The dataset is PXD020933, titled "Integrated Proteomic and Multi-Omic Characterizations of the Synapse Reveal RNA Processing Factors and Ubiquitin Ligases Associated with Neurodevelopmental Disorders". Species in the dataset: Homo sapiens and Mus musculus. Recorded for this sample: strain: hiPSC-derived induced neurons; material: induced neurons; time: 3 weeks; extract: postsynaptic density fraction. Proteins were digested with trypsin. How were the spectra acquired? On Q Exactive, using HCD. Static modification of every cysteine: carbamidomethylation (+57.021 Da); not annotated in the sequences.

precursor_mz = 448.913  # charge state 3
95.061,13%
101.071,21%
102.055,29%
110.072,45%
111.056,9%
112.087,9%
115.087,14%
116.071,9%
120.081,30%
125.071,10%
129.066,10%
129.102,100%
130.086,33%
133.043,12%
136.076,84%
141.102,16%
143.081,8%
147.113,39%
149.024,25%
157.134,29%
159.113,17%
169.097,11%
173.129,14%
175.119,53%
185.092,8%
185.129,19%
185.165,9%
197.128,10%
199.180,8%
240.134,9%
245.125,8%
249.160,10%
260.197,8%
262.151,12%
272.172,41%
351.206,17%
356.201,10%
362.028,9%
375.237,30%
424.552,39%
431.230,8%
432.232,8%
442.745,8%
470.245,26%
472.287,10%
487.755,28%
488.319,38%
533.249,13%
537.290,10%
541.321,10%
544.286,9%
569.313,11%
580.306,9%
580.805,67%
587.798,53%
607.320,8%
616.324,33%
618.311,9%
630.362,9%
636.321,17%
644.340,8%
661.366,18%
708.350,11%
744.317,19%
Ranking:
1. RAQNCNILLSR, 90%
2. LASVSADAEVARR, 5%
The evidence is split between these peptides.
PTMs: only the fixed ones; Chemical formula: C54H97N21O17S; Bond coverage: 7 of 10; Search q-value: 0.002; Neutral mass: 1343.717 Da
Annotated peaks for the first candidate:
ion	m/z
y1	175.119
y4	488.319
y3	375.237
b4	470.245
imm Q	101.071
b6	744.317
y2	262.151
imm C(cam)	133.043
b3	356.201
imm R-NH3	112.087
y2-NH3	245.125